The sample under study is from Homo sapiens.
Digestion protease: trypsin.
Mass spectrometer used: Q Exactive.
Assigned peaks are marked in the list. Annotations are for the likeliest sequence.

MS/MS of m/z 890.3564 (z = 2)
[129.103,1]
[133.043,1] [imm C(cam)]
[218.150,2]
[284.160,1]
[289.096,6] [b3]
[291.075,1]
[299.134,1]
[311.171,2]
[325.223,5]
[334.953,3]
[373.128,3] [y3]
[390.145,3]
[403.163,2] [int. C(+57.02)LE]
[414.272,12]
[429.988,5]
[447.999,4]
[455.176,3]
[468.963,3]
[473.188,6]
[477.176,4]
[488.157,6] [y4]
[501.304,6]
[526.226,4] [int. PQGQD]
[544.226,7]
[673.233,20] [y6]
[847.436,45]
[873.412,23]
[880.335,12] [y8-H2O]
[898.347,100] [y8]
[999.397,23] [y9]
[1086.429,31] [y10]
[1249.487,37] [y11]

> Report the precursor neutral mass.
M = (m/z − 1.00728) × 2 = 1778.698 Da.

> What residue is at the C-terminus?
Histidine, written H.

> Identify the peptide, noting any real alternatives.
AGC(+57.02)LEYSTPQGQDC(+57.02)GH (near certain)

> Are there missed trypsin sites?
Missed sites: 0.

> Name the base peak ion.
m/z 898.347 is due to y8, that is, the last 8 residues (PQGQDCGH), charge 1+.

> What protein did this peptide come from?
Somatomedin-B and thrombospondin type-1 domain-containing protein (SBSPON, Q8IVN8), residues 119 to 134.